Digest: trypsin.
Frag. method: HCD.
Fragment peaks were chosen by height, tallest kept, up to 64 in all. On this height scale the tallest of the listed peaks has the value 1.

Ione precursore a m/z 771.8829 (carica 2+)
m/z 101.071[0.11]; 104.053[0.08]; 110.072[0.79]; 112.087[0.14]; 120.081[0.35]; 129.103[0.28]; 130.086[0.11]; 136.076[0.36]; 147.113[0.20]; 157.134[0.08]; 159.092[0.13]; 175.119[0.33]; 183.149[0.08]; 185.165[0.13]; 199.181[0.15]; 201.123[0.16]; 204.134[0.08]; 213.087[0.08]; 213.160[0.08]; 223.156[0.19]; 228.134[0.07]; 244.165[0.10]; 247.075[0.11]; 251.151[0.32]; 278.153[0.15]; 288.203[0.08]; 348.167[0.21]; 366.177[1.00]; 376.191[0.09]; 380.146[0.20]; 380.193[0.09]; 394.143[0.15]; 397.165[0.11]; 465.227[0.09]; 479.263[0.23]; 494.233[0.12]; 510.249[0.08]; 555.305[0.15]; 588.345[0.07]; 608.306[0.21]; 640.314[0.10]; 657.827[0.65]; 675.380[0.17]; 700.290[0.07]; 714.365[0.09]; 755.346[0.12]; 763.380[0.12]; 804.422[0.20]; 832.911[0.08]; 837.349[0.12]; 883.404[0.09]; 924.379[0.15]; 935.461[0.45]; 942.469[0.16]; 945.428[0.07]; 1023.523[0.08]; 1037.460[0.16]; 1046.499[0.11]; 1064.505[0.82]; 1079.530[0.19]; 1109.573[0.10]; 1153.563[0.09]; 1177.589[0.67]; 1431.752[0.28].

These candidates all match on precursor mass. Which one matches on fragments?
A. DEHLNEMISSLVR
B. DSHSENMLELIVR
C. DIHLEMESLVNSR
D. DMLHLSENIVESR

C, namely DIHLEMESLVNSR. Number of matched b and y ions: 2 for A, 2 for B, 13 for C and 3 for D.

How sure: 99%
Explained peaks: 104.053 -> imm. M, 110.072 -> imm. H, 112.087 -> imm. R-17, 175.119 -> y1, 185.165 -> int LV-28, 201.123 -> a2, 213.160 -> int LV, 223.156 -> int IH-28, 251.151 -> int IH, 348.167 -> b3-18, 366.177 -> b3, 376.191 -> y3, 380.193 -> int HLE, 479.263 -> b4, 588.345 -> y5, 608.306 -> b5, 657.827 -> y11^2, 675.380 -> y6, 714.365 -> y12^2, 804.422 -> y7, 935.461 -> y8, 1046.499 -> y9-18, 1064.505 -> y9, 1177.589 -> y10